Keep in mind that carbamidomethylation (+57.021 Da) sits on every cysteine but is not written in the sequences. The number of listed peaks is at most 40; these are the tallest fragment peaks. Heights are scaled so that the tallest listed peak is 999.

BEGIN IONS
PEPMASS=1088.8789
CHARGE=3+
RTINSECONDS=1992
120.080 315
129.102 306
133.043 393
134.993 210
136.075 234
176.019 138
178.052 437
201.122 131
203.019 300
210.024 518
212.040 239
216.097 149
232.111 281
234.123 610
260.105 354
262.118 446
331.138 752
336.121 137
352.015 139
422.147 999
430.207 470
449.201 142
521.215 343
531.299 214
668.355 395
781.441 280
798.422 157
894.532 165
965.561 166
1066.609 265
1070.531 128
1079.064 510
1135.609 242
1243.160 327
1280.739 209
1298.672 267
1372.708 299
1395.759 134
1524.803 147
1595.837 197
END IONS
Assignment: NFCVMQSQIGYDILAEDTITALLHNNRK
Est. probability: 99%
Chemical formula: C141H226N40O45S2
Monoisotopic mass: 3263.6067 Da
Precursor mass error: +2.5 ppm
Order not shown by the fragments: N1-F2, M5-Q6, S7-Q8, G10-L14, T18-I19, N25-K28
Annotated peaks:
531.299 → y4
668.355 → y5 +H
781.441 → y6 +L
894.532 → y7 +L
965.561 → y8 +A
1066.609 → y9 +T
1280.739 → y11 +TI
1395.759 → y12 +D
1524.803 → y13 +E
1595.837 → y14 +A
798.422 → y14^2+
1079.064 → y19^2+
1135.609 → y20^2+ +I
1243.160 → y22^2+ +SQ
1372.708 → y24^2+ +MQ
262.118 → b2 +NF
422.147 → b3 +C
521.215 → b4 +V
129.102 → y1-H2O
1298.672 → y23-NH3^2+
234.123 → a2
216.097 → internal-QS
232.111 → internal-CV-CO
260.105 → internal-CV
336.121 → internal-GYD
449.201 → internal-IGYD
120.080 → imm F
133.043 → imm C(cam)
136.075 → imm Y

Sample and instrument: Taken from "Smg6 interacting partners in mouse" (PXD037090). The sample originates from Mus musculus. Experimental condition: material: testis lysate; treatment: immunoprecipitation with anti-SMG7. The proteins were cleaved with trypsin. Instrument: LTQ Orbitrap Elite; fragmentation: HCD.